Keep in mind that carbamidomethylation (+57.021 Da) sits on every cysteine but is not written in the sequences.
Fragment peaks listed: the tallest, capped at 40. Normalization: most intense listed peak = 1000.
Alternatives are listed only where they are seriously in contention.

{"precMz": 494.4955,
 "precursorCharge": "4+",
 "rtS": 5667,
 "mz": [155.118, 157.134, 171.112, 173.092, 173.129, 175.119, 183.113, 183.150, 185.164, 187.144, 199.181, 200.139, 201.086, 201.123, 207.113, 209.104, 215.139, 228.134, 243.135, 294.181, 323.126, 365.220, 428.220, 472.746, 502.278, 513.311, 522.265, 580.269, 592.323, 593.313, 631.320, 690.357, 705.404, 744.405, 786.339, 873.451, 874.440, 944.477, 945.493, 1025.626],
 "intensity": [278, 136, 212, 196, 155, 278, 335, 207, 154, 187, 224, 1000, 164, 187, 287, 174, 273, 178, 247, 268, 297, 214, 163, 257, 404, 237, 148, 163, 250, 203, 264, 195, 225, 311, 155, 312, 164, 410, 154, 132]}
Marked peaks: {"200.14": "a2", "944.48": "y8", "502.28": "y4", "183.11": "y3++", "873.45": "y7", "744.41": "y6", "215.14": "internal TL", "294.18": "y2", "631.32": "y5", "472.75": "y8++", "243.14": "internal IE", "365.22": "y3", "173.09": "internal AE-CO", "187.14": "internal TL-CO", "228.13": "b2", "209.10": "internal HA", "201.09": "internal AE", "428.22": "y7-H2O++"}
Match: NIECGKDTLAELEHAFK
Certainty: firm, 99%
Competing matches: none
Explained intensity: 55%
Bond coverage: 8 of 16
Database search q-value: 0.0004
Protein: Small ribosomal subunit protein bS6 (rpsF, Q1LLW8)
Position in protein: 63-79
Precursor neutral mass: 1973.953 Da
Order not fixed by the main ion series: N1-I2, E3-L9, F16-K17

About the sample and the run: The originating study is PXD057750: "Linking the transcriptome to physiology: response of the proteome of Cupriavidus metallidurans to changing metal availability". Organism(s): Cupriavidus metallidurans CH34. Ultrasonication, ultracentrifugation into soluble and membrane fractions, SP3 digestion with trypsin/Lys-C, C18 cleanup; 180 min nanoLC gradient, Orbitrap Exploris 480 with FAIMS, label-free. Experimental condition: medium: Tris-buffered mineral salt medium with sodium gluconate. The digestion used trypsin. Measured on Orbitrap Exploris 480 (HCD).